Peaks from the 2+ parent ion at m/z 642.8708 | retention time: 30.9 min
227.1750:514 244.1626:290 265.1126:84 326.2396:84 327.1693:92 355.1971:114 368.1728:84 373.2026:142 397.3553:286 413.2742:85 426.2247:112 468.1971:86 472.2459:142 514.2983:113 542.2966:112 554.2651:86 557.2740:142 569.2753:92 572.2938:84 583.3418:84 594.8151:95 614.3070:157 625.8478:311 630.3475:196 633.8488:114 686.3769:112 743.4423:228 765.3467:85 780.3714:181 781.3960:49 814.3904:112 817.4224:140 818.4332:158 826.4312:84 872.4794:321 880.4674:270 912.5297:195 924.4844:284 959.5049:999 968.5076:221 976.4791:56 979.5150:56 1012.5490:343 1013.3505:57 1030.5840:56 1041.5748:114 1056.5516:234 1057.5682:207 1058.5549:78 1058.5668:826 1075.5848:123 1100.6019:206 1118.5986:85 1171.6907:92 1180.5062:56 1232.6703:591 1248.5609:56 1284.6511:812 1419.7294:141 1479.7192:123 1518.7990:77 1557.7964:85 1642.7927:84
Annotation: 959.5049 = y9; 1058.5668 = y10; 227.1750 = b2; 872.4794 = y8; 244.1626 = y2; 743.4423 = y7; 630.3475 = y6; 912.5297 = b9; 373.2026 = y3; 355.1971 = y3-H2O; 633.8488 = precursor-H2O 2+; 1041.5748 = b10; 1171.6907 = y11; 413.2742 = b4; 326.2396 = b3
Candidate peptides:
- LLVSELTGVEPK: 99%
PTMs: none | Formula: C58H101N13O19 | Calculated monoisotopic mass: 1283.7337 Da | Error: -5.1 ppm | Share of listed intensity explained: 37% | Backbone bonds with an ion: 8 of 11 | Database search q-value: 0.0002 | Protein: Alanine--tRNA ligase (alaS, A6TCV9) | Residues: 773-784 | Precursor neutral mass: 1283.727 Da | Order not fixed by the main ion series: T7-V9, P11-K12

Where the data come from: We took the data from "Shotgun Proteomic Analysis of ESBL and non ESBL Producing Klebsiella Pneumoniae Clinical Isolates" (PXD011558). Organism(s): Klebsiella pneumoniae subsp. pneumoniae KP5-1. Proteins reduced with DTT, alkylated with iodoacetamide and digested overnight with trypsin at 37°C; analysed by shotgun LC-MS/MS on a TripleTOF 5600. Enzyme used for proteolysis: trypsin. Analysis was carried out on TripleTOF 5600.